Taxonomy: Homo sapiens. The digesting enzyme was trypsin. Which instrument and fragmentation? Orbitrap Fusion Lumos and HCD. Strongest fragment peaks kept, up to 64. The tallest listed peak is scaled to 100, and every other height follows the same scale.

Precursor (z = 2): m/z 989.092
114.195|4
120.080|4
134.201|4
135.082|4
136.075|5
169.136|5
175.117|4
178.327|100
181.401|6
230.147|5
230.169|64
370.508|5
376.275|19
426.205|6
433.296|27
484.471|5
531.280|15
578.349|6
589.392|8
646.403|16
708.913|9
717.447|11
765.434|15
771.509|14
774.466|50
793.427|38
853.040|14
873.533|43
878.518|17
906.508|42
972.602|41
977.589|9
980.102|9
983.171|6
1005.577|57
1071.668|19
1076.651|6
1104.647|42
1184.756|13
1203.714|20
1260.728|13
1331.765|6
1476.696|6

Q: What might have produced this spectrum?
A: [Acetyl]-TEYK[TMT6plex]LVVVGAGGVGK[TMT6plex]
P(correct): 99%
Also possible: none

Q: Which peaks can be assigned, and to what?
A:
* 136.075 = immonium Y
* 230.169 = intact tag
* 376.275 = y1+
* 433.296 = y2+
* 646.403 = y5+
* 717.447 = y6+
* 765.434 = a4+
* 771.509 = y12++
* 774.466 = y7+
* 793.427 = b4+
* 853.040 = y13++
* 873.533 = y8+
* 878.518 = a5+
* 906.508 = b5+
* 972.602 = y9+
* 977.589 = a6+
* 1005.577 = b6+
* 1071.668 = y10+
* 1076.651 = a7+
* 1104.647 = b7+
* 1184.756 = y11+
* 1203.714 = b8+
* 1260.728 = b9+
* 1331.765 = b10+